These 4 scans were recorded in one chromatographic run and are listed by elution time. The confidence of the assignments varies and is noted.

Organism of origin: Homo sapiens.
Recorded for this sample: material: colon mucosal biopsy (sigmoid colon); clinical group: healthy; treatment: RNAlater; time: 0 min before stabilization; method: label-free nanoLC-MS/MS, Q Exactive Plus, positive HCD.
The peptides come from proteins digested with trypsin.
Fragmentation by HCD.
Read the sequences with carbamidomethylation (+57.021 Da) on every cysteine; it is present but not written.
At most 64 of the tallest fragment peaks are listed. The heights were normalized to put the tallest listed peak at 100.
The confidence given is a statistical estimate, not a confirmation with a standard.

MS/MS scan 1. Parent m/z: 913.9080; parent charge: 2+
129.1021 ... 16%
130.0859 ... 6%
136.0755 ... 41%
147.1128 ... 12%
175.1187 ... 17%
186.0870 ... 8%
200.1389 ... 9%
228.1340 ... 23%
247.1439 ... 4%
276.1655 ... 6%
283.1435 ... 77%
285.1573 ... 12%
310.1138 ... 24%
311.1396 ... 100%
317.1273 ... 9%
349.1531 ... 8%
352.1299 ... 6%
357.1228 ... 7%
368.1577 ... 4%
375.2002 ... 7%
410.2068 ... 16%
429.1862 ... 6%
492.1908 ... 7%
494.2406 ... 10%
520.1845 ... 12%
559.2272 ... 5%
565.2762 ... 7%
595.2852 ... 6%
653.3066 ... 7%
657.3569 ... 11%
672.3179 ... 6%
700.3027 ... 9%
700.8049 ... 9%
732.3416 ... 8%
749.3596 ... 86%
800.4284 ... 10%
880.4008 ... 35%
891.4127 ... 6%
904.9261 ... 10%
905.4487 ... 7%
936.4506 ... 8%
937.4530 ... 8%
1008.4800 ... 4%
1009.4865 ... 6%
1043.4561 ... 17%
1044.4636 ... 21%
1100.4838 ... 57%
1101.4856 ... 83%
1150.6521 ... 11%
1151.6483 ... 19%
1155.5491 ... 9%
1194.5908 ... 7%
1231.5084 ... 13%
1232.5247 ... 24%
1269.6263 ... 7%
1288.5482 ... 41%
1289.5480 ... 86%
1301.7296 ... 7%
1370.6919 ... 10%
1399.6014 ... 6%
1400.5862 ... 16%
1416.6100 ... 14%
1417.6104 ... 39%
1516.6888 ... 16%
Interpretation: YFVQGMGYMPSASMTR selected as M+1 (confidence 90%)
Explained intensity: 71%
Explained peaks:
311.1396	b2
1289.5480	y12 isotope
749.3596	y7
1101.4856	y10 isotope
283.1435	a2
1100.4838	y10
136.0755	immonium Y
1288.5482	y12
1417.6104	y13 isotope
880.4008	y8
228.1340	int(VQ)
1044.4636	y9 isotope
175.1187	y1
1043.4561	y9
410.2068	b3
1416.6100	y13
285.1573	int(VQG)
494.2406	y4
317.1273	int(QGM)
200.1389	int(VQ-28)
186.0870	int(QG)
732.3416	y7-17
375.2002	int(FVQ)
565.2762	y5
276.1655	y2
352.1299	int(MGY)
595.2852	b5
247.1439	int(FV)

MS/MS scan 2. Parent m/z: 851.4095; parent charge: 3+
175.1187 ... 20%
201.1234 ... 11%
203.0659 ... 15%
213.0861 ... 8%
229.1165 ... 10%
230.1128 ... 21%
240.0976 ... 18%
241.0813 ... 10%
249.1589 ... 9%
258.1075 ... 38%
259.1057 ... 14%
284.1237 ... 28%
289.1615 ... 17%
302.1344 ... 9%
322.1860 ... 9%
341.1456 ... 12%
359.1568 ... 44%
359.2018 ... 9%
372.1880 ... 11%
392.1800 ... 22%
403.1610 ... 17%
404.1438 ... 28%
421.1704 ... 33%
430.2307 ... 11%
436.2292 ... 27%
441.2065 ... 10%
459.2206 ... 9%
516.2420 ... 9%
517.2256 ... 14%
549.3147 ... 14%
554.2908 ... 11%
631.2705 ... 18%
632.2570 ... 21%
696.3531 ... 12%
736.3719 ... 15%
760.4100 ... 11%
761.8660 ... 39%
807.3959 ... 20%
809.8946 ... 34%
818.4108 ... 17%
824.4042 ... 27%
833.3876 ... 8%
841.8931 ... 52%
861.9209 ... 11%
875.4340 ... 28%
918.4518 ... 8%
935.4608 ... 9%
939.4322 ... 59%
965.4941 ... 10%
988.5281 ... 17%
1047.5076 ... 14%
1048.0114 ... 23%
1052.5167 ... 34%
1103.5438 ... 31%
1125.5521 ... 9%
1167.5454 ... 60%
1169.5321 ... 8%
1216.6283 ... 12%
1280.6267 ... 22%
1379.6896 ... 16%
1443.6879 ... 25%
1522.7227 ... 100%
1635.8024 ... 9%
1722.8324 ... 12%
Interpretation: DSVGVSGN(deam)LSLPTTEEFEDDAIKK (confidence 60%) / DSVGVSGNLSLPTTEEFEDDAIKK selected as M+1 (confidence 25%)
A deamidated peptide is hard to tell from a heavier isotope of the unmodified one.
Explained peaks (first sequence):
1522.7227	y13
359.1568	b4
761.8660	y13^2
809.8946	y14-17^2
284.1237	b3-18
1048.0114	y19^2
818.4108	y7
203.0659	b2
341.1456	b4-18
1722.8324	y15
861.9209	y15^2
965.4941	y8
1635.8024	y14
302.1344	b3
918.4518	y16^2

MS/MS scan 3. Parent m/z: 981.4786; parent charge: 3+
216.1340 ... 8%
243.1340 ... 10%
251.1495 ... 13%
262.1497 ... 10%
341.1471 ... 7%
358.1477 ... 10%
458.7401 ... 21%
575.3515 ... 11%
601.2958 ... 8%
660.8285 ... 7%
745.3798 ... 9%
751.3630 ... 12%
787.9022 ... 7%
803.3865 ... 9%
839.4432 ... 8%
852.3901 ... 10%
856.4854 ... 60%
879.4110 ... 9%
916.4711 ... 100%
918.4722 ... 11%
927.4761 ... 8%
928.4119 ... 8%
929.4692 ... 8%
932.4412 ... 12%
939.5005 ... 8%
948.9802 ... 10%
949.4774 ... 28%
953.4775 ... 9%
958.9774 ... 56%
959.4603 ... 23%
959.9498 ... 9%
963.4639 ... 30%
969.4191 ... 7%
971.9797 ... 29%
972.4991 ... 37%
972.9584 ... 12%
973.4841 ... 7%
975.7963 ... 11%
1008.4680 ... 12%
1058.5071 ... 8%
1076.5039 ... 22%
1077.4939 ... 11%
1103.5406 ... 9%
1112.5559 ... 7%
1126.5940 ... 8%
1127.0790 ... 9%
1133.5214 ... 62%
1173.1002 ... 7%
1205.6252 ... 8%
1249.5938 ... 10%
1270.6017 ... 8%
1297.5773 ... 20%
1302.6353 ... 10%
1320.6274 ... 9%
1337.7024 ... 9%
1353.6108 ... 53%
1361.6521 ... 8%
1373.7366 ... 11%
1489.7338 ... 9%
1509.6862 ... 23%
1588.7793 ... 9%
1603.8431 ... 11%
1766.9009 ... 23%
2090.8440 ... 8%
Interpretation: KDFNLLEQTETLGVGYGCPEDSLISR selected as M+1 (confidence 75%) / KDFNLLEQ(deam)TETLGVGYGCPEDSLISR (confidence 10%) / KDFN(deam)LLEQTETLGVGYGCPEDSLISR (confidence 5%)
Explained peaks (first sequence):
916.4711	y8
1133.5214	y10
1353.6108	y12
1509.6862	y14
1076.5039	y9
458.7401	y8^2
575.3515	y5
1302.6353	b11-17
262.1497	y2
1489.7338	b13
803.3865	y15-17^2
745.3798	b13^2
601.2958	b5-17
216.1340	a2

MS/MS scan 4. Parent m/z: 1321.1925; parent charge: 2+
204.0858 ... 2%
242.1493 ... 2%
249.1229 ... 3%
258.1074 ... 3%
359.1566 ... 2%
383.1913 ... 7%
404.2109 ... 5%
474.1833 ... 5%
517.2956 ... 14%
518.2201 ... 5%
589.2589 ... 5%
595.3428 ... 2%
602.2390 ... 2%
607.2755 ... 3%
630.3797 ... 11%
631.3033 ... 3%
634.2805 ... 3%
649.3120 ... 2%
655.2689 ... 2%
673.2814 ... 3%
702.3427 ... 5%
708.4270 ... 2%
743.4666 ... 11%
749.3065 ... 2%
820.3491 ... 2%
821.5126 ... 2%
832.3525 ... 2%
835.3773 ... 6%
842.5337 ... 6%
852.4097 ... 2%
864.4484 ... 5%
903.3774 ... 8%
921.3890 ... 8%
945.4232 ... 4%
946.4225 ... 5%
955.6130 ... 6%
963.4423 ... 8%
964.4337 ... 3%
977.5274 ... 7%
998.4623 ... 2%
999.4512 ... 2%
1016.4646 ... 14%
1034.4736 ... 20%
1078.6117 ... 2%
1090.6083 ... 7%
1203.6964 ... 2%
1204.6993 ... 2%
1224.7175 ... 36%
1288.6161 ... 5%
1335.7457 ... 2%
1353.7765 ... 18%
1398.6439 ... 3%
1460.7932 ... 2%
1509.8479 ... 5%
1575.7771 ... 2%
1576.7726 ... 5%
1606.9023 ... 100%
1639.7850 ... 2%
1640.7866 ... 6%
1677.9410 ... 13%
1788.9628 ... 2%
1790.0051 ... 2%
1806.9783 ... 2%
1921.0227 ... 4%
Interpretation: ITFTGEADQAPGVEPGDIVLLLQEK selected as M+1 (confidence 90%)
Explained intensity: 73%
Explained peaks:
1606.9023	y15
1224.7175	y11
1034.4736	b10
1353.7765	y12
1016.4646	b10-18
517.2956	y4
1677.9410	y16
743.4666	y6
630.3797	y5
963.4423	b9
383.1913	int(PGVE)
835.3773	b8
842.5337	y7
955.6130	y8
404.2109	y3
702.3427	b7-18
1509.8479	y14
946.4225	b9-17
1921.0227	y18
945.4232	b9-18
631.3033	b6-18
258.1074	int(QE)
249.1229	int(TF)
1398.6439	b14-18
649.3120	b6
1788.9628	y17-17
1335.7457	y12-18
242.1493	int(LQ)
359.1566	int(TGEA)
595.3428	int(PGDIVL)